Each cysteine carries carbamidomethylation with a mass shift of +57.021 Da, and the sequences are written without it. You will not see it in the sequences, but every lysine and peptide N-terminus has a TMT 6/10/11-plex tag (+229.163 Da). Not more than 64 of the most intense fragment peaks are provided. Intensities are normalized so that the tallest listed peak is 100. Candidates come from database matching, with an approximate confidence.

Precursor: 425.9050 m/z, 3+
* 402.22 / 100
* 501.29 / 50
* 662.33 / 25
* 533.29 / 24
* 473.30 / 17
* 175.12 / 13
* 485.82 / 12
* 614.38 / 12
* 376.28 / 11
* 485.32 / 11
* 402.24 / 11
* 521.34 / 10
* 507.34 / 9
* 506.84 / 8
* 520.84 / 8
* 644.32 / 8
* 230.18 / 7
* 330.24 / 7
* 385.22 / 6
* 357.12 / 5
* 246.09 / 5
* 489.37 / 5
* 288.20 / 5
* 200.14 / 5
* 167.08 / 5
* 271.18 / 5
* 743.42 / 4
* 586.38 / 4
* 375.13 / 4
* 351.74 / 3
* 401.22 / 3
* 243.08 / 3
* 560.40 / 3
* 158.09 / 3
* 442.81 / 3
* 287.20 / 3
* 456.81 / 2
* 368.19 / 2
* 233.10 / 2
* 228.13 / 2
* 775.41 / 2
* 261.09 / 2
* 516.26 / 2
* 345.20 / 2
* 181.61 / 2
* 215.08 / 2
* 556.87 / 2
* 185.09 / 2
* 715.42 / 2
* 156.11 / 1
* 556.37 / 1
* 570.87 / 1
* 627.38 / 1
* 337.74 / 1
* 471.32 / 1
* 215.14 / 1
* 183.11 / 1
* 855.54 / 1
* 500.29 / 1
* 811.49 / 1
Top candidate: GDVLEMNIR
Estimated confidence: confident, 99%
PTMs: only the fixed ones; Formula: C51[13C]4H95N14[15N]O17S; Precursor error: +6.0 ppm; Bond coverage: 6 of 8
Ions assigned:
- y1-NH3, 158.09
- y1, 175.12
- int. NI-CO, 200.14
- int. NI, 228.13
- int. EM-CO, 233.10
- int. EM-H2O, 243.08
- int. MN, 246.09
- int. EM, 261.09
- y2-NH3, 271.18
- y2, 288.20
- int. EMN-H2O, 357.12
- int. EMN, 375.13
- y3-NH3, 385.22
- y3, 402.24
- a3, 473.30
- b3, 501.29
- y4-NH3, 516.26
- y4, 533.29
- b4, 614.38
- y5-H2O, 644.32
- y5, 662.33
- b5, 743.42
- y6, 775.41

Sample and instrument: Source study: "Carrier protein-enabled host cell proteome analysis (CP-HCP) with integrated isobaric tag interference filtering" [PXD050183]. Species sampled: Escherichia coli. Experimental condition: strain: DH5-alpha; material: cell lysate digest; medium: LB broth. Protein cleavage by trypsin. Instrument: Orbitrap Fusion, HCD.